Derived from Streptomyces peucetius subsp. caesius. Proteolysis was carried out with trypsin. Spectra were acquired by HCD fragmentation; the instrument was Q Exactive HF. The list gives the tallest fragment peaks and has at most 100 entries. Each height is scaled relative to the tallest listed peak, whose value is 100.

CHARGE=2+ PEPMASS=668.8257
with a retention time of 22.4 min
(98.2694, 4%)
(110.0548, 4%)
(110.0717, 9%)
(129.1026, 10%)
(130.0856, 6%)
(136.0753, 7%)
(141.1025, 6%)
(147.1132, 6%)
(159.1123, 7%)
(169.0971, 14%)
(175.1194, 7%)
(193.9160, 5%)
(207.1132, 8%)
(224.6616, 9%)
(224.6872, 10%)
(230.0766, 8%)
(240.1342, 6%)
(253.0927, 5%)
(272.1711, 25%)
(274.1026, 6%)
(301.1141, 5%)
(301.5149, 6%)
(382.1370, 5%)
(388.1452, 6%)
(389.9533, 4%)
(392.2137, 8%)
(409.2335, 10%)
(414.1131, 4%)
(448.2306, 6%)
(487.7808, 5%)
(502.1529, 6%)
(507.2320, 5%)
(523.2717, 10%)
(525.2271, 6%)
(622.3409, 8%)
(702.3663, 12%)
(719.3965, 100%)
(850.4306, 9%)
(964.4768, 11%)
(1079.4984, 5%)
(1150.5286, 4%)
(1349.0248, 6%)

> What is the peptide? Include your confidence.
#1 VSADNMPVNHPR, 99%

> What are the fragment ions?
ion	m/z
y1	175.1194
y2	272.1711
y3	409.2335
y4	523.2717
y5	622.3409
y6	719.3965
y7	850.4306
y8	964.4768
y9	1079.4984
y10	1150.5286
y6-NH3	702.3663
b2-H2O	169.0971
b3-H2O	240.1342
a2	159.1123
internal DN	230.0766
internal SAD	274.1026
internal ADN	301.1141
internal SADN	388.1452
internal PVNH	448.2306
imm H	110.0717

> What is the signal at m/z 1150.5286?
Peak m/z 1150.5286 -> y10: the last 10 residues (ADNMPVNHPR), charge 1+.

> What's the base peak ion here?
The peak at m/z 719.3965 is y6: the last 6 residues (PVNHPR), charge 1+.

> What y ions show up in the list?
y1, y2, y3, y4, y5, y6, y7, y8, y9 and y10.